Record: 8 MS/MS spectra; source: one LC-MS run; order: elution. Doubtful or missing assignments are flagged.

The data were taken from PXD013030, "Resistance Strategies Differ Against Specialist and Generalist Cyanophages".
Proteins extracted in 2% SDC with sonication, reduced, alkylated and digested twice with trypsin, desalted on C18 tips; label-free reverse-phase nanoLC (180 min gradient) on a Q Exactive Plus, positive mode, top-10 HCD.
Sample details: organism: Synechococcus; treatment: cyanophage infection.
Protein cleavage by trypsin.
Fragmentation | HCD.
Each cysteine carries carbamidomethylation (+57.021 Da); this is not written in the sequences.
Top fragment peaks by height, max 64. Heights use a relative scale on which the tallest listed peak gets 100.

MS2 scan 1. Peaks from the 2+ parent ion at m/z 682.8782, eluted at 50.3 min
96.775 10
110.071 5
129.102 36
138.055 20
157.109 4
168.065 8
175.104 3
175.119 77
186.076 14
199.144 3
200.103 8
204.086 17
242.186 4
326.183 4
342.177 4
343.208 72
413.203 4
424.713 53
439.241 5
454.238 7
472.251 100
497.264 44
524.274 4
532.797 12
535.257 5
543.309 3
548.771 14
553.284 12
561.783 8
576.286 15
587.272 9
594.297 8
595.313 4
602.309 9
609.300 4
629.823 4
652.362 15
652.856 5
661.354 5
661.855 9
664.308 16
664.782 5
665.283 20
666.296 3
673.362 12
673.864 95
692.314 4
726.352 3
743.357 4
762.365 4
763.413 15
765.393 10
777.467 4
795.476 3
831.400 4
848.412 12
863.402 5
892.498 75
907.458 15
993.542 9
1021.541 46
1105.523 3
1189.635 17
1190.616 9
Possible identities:
  LKELHRDEPAR with an M+1 precursor [99%]
Calculated monoisotopic mass: 1362.7368 Da
Residues the ladder does not order: L1-K2, L4-R6, P9-A10
Fragment ions:
110.071: immonium H
157.109: y1-H2O
175.119: y1
242.186: b2
326.183: y3-NH3
343.208: y3
454.238: y4-H2O
472.251: y4
497.264: y8 2+
561.783: y9 2+
587.272: y5
595.313: b10 2+
673.362: prec-H2O 2+
673.864: prec-NH3 2+
726.352: y6-NH3
777.467: b6
863.402: y7-NH3
892.498: b7
993.542: a8
1021.541: b8
1189.635: b10

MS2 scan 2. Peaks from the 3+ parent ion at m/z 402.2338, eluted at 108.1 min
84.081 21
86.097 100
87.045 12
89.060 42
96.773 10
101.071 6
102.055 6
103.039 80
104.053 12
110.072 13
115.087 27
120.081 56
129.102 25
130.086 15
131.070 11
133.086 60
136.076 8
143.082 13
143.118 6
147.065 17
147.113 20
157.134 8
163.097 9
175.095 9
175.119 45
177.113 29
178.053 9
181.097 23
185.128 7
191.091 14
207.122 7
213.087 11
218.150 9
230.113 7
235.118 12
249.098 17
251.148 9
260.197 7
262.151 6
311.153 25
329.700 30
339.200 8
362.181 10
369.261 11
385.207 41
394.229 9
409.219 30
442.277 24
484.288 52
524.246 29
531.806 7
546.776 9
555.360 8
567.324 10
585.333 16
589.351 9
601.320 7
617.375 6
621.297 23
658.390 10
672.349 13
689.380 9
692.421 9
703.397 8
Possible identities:
  AAGALEHLPVAR [75%]
Fragment ions:
86.097: immonium L/I
102.055: immonium E
110.072: immonium H
115.087: a2
143.082: b2
175.119: y1
442.277: y4
531.806: y10 2+
555.360: y5
567.324: y11 2+
692.421: y6

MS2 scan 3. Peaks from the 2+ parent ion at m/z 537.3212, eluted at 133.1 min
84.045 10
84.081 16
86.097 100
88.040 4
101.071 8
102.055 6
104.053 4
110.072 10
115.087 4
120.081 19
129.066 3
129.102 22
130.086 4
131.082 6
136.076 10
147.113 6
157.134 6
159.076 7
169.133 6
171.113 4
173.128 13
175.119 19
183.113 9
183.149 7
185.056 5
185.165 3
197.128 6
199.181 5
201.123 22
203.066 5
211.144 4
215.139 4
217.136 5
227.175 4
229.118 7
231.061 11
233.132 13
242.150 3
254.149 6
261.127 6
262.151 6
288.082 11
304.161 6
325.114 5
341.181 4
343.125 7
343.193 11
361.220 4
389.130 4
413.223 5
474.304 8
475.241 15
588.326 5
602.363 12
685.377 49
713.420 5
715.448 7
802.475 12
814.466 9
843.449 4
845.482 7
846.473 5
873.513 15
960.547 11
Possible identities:
  LSASLQLVSR [99%]
Calculated monoisotopic mass: 1072.6241 Da
Residues the ladder does not order: none
Fragment ions:
84.045: immonium Q-NH3
86.097: immonium L/I
101.071: immonium Q
173.128: a2
175.119: y1
183.113: b2-H2O
201.123: b2
254.149: b3-H2O
262.151: y2
341.181: b4-H2O
361.220: y3
474.304: y4
602.363: y5
713.420: b7
715.448: y6
802.475: y7
873.513: y8
960.547: y9

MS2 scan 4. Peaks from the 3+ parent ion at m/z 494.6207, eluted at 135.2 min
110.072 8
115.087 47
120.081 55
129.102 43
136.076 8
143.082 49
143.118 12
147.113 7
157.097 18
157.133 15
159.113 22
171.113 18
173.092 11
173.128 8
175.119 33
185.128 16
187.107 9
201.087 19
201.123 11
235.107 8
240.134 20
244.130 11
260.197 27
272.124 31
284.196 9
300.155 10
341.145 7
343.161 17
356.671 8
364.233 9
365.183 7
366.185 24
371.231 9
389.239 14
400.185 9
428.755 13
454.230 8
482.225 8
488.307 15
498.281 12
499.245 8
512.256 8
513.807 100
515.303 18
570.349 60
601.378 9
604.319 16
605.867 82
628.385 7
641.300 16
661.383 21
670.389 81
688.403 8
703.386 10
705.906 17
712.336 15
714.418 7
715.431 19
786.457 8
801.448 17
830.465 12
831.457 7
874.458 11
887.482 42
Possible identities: none found

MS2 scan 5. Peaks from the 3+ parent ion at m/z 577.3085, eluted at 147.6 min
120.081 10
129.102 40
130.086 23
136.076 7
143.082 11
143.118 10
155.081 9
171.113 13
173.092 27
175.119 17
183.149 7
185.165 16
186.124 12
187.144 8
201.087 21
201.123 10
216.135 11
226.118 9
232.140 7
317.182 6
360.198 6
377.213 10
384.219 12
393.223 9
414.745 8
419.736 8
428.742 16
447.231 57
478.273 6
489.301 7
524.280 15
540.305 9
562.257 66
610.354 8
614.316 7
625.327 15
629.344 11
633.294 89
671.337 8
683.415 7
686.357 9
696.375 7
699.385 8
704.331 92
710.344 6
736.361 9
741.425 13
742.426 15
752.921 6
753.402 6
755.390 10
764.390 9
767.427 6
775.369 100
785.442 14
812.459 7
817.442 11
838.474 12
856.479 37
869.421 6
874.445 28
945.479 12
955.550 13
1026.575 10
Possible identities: unknown

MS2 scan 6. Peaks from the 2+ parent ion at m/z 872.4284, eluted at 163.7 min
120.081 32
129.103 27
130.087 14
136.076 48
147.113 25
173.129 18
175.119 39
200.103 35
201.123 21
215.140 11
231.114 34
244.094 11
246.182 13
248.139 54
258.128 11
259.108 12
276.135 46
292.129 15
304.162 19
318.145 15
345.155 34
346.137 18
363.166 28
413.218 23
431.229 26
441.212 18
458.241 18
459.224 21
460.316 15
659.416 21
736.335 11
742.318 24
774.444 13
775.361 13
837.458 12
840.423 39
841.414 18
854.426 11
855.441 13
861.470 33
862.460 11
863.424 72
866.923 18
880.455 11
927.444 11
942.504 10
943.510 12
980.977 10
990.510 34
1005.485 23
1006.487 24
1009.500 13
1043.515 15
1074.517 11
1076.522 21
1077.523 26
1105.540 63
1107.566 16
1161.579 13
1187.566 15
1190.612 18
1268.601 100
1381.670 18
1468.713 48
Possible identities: unknown

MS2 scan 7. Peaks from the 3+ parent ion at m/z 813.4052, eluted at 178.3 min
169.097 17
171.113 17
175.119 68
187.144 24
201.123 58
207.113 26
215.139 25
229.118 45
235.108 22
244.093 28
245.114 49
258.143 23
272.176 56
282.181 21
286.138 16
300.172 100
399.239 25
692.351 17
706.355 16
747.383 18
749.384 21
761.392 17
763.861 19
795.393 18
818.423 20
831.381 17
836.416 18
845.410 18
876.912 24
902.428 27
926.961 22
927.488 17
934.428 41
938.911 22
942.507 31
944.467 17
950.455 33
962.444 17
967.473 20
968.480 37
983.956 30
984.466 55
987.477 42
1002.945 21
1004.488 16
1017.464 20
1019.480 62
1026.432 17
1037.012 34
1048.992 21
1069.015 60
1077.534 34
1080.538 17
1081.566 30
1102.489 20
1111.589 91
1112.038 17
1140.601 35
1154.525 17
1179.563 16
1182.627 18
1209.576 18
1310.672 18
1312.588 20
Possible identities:
  LWVAVDGM[Oxidation]GGDHAPGPILEGCLR with an M+2 precursor [85%]
Calculated monoisotopic mass: 2435.1726 Da
Residues the ladder does not order: L1-W2, G7-H12, P14-I17, L18-L22
Fragment ions:
175.119: y1
272.176: a2
286.138: int(AVD)
300.172: b2
399.239: b3
747.383: y6
845.410: b17 2+
876.912: y17 2+
934.428: y18 2+
983.956: y19 2+
984.466: b10-H2O
987.477: y20-CH4SO 2+
1019.480: y20 2+
1037.012: y21-CH4SO 2+
1069.015: y21 2+
1111.589: y10
1182.627: y11
Probably co-isolated: IDIEDGGIVTIASHDGAAAEEAQR, charge 3, m/z 813.40; its peaks: b2 229.118, y9 902.428, y10 1017.464, y11 1154.525, y13 1312.588

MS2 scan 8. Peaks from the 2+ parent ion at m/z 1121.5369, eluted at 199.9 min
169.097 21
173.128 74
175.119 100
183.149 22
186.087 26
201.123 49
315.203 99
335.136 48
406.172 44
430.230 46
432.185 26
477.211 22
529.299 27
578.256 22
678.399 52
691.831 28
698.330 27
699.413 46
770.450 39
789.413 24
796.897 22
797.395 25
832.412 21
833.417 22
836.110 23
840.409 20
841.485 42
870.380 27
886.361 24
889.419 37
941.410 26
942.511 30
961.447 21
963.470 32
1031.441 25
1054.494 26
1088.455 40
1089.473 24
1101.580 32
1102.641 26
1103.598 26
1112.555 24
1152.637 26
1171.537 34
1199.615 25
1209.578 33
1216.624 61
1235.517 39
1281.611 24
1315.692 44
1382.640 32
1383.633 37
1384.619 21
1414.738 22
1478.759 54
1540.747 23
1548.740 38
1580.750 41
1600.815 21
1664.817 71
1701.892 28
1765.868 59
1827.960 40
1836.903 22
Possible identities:
  GYNAATGEYVDM[Oxidation]LAAGIVDPAK [99%]
Calculated monoisotopic mass: 2241.0623 Da
Residues the ladder does not order: G1-N3, G7-E8, D11-L13, A14-I17, P20-K22
Fragment ions:
201.123: y2-NH3
315.203: y3
335.136: b3
406.172: b4
430.230: y4
477.211: b5
529.299: y5
578.256: b6
841.485: y9
1216.624: y12
1315.692: y13
1478.759: y14
1600.815: y16-CH4SO
1664.817: y16
1765.868: y17
1836.903: y18